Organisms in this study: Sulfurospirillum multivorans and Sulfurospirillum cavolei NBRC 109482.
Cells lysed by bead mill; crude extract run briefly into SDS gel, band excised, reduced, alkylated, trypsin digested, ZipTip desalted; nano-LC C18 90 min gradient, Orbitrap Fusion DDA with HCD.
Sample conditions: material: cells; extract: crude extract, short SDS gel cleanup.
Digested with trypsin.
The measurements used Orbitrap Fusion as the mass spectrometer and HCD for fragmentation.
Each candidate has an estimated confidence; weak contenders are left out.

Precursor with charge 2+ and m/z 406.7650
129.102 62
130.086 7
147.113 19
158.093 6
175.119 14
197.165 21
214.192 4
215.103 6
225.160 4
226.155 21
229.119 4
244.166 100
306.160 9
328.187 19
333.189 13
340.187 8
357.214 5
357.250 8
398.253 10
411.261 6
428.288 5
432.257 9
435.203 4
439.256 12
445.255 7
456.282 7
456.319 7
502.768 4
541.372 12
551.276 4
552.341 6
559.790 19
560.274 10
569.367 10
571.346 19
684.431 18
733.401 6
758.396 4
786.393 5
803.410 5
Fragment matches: y1-H2O (129.102), y1-NH3 (130.086), y1 (147.113), a2 (214.192), internal-DV (215.103), b2-NH3 (225.160), y2-H2O (226.155), internal-ID (229.119), y2 (244.166), internal-IDV (328.187), b3-NH3 (340.187), b3 (357.214), y3 (357.250), prec-NH3^2 (398.253), a4 (428.288), b4-NH3 (439.256), b4 (456.282), y4 (456.319), a5 (541.372), b5-NH3 (552.341), b5 (569.367), y5 (571.346), y6 (684.431)
Plausible peptides:
* KIDVLPK (high, 99%)
Formula: C38H69N9O10 | Matched intensity: 72% | Bond coverage: 6 of 6 | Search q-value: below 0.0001 | Observed mass: 811.515 Da | Residues whose order the peaks leave open: none